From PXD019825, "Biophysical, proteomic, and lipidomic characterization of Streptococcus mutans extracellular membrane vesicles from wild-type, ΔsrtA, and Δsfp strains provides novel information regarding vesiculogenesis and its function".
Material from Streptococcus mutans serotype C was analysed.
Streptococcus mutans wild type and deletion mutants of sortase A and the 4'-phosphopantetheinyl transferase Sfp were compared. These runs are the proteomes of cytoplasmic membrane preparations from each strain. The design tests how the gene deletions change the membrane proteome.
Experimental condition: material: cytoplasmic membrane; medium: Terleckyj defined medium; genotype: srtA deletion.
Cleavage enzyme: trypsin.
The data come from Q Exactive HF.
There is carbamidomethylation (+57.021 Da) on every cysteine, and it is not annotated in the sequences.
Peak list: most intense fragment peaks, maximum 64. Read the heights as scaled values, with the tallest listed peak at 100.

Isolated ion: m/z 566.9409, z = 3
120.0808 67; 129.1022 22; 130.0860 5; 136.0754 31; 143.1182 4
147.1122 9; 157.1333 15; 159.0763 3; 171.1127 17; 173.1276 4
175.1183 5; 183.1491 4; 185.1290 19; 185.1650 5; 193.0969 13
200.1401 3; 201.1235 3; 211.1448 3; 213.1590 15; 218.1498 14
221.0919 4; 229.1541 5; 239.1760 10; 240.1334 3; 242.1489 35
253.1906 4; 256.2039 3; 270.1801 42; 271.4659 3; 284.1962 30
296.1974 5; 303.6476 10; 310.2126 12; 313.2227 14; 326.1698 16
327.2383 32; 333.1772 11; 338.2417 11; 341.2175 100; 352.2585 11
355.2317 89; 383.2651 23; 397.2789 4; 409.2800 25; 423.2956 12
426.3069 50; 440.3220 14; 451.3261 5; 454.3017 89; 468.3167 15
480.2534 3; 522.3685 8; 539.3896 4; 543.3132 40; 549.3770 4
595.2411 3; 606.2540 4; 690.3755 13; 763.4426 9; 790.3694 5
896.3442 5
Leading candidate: GYAGM[Oxidation]VEGDIFPLDAK [0.90]
Monoisotopic mass: 1697.7971 Da | Bond coverage: 7 of 15 | From protein: ATP-dependent 6-phosphofructokinase (pfkA, Q8DTX6) | Residues: 40-55 | Protein's organism: Streptococcus mutans
Fragment matches:
- imm. F, 120.0808
- y1-H2O, 129.1022
- y1-NH3, 130.0860
- imm. Y, 136.0754
- y1, 147.1122
- a2, 193.0969
- y2-H2O, 200.1401
- y2-NH3, 201.1235
- y2, 218.1498
- b2, 221.0919
- PLD internal, 326.1698
- y3, 333.1772
- y5, 543.3132
- y6, 690.3755
- b9, 896.3442